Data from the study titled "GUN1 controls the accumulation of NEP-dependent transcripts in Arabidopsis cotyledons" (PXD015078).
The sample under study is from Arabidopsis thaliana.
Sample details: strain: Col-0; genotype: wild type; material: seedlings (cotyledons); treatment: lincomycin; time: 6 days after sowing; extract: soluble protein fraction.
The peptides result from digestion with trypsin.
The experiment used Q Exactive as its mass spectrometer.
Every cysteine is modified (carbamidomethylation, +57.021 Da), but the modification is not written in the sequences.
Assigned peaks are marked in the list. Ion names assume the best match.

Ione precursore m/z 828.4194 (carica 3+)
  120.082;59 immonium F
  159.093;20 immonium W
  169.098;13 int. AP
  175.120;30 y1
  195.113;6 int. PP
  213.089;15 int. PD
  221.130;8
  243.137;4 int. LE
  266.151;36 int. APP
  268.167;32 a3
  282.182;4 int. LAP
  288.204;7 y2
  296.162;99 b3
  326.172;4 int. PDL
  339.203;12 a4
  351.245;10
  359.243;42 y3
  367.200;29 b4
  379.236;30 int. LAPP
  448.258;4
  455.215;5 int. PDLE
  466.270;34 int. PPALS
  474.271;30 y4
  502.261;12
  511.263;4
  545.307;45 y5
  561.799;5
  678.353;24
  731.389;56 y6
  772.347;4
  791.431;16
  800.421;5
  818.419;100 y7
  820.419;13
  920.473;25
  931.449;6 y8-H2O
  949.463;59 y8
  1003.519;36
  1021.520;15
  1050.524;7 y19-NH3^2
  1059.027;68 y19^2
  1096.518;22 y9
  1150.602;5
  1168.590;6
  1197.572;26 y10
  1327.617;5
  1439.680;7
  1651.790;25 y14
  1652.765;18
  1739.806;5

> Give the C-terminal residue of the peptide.
Residue: arginine (R).

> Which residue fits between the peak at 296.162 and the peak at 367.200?
Gap 71.038: alanine (A), residue mass 71.037.

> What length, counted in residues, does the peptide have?
It has 23 residues.

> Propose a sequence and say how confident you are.
(-17.03)-QALAPPALSPDLETFMSWADAIR - 0.99

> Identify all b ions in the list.
b3 and b4.

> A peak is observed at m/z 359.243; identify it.
It is y3 at m/z 359.243: the last 3 residues (AIR), charge 1+.

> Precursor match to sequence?
The error is +6.5 ppm relative to the theoretical m/z of 828.4140.